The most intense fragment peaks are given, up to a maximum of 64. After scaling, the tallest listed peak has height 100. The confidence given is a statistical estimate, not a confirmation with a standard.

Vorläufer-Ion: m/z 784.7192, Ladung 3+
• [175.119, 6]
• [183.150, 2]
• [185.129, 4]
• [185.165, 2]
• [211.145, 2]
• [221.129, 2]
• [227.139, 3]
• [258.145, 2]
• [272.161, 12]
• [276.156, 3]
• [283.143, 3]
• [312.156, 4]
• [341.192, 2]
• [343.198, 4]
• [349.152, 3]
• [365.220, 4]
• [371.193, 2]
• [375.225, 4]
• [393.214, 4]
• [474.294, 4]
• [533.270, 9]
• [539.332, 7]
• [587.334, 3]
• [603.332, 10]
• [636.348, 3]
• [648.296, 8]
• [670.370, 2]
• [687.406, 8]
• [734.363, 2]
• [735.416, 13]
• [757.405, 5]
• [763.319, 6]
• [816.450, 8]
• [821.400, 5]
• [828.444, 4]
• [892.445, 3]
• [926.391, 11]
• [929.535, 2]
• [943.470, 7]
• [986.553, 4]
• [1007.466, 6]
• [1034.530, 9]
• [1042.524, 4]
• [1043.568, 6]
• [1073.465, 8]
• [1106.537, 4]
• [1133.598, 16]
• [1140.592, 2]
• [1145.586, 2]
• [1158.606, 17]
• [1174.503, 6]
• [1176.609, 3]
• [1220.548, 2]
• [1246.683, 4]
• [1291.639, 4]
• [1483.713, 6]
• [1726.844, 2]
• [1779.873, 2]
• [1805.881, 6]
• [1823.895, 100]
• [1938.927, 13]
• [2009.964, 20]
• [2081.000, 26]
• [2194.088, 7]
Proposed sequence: SALAADPSRPLVTFYDDATGER (prob. 99%)
Calculated monoisotopic mass: 2351.1394 Da | Precursor mass error: -1.5 ppm | Intensity explained: 56% | Bond coverage: 14 of 21 | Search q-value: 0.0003 | Protein match: Acyl-CoA synthetase (SRIMR7_25025, A0ABY3ZAE4) | Protein positions: 14-35 | Protein's organism: Streptomyces rimosus
Fragment assignments:
175.119	y1
183.150	PL-CO internal
185.129	AL internal
211.145	PL internal
272.161	b3
341.192	PSR internal
343.198	b4
371.193	LAAD internal
533.270	y5
648.296	y6
763.319	y7
926.391	y8
1073.465	y9
1174.503	y10
1483.713	y13
1726.844	y15
1805.881	y16-H2O
1823.895	y16
1938.927	y17
2009.964	y18
2081.000	y19
2194.088	y20

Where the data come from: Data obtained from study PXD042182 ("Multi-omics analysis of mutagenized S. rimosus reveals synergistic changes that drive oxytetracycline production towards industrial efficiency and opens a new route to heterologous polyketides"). The sample comes from Streptomyces rimosus subsp. rimosus. The sample: material: cells. The protease used was trypsin. Spectra were acquired on Q Exactive HF. Multiply charged fragments may be listed at their singly charged m/z, since the data were charge-deconvoluted.